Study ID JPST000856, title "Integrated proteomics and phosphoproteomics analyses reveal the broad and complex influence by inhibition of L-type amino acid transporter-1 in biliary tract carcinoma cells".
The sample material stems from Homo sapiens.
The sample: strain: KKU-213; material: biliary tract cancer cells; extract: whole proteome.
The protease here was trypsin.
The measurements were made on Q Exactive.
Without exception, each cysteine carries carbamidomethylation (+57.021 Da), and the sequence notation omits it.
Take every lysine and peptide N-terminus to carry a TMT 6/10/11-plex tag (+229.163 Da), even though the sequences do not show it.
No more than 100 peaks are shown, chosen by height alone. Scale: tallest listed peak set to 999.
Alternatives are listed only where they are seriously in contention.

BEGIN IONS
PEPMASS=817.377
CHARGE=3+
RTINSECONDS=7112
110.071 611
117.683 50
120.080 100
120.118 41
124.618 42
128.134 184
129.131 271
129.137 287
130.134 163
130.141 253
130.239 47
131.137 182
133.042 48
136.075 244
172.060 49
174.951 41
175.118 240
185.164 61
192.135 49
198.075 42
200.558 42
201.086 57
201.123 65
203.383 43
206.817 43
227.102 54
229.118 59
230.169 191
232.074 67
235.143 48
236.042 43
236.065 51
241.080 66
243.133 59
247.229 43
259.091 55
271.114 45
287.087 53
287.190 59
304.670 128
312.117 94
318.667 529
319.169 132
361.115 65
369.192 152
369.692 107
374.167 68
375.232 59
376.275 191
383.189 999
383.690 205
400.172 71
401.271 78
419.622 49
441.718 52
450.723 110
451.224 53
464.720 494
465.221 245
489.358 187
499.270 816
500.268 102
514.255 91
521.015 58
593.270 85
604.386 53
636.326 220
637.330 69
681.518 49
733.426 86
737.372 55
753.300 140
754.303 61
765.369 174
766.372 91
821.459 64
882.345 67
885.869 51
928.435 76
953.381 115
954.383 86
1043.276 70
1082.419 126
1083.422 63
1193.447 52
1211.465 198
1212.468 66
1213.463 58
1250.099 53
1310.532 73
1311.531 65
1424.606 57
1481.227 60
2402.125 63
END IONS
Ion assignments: 383.19 = b(5)^2, 499.27 = b(3), 110.07 = Imm-H, 318.67 = b(4)^2, 464.72 = b(6)^2, 129.14 = reporter ion, 129.13 = reporter ion, 130.14 = reporter ion, 465.22 = b(6)^2 isotope, 136.08 = Imm-Y, 175.12 = y(1), 636.33 = b(4), 383.69 = b(5)^2 isotope, 1211.47 = y(10), 230.17 = tag ion, 128.13 = reporter ion, 131.14 = reporter ion, 765.37 = b(5), 130.13 = reporter ion, 753.30 = y(6), 319.17 = b(4)^2 isotope, 1082.42 = y(9), 953.38 = y(8), 766.37 = b(5) isotope, 514.26 = b(7)^2, 954.38 = y(8) isotope, 593.27 = y(5), 928.44 = b(6), 1310.53 = y(11), 637.33 = b(4) isotope, 374.17 = y(3)-NH3, 882.35 = y(7), 232.07 = int CA, 241.08 = int EE-H2O, 1212.47 = y(10) isotope, 201.12 = int VE-CO, 1311.53 = y(11) isotope, 361.12 = int AEC, 1083.42 = y(9) isotope, 754.30 = y(6) isotope, 287.19 = b(1), 229.12 = int VE, 1213.46 = y(10) 2nd isotope, 201.09 = int EA, 737.37 = a(5), 259.09 = int EE, 1193.45 = y(10)-H2O, 133.04 = Imm-C(cam)
Potential peptides:
1. GPDHEYVLVEEAECAMSER [almost certain]
Formula: C100[13C]4H161N26[15N]O37S2
Monoisotopic mass: 2449.1093 Da
Explained intensity: 73%
Bonds covered: 14 of 18
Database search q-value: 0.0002
Protein: tRNA-splicing endonuclease subunit Sen2 (TSEN2, Q8NCE0)
Position in protein: 252-270
Protein's organism: Homo sapiens
Precursor neutral mass: 2449.109 Da
Order not shown by the fragments: P2-D3, A15-E18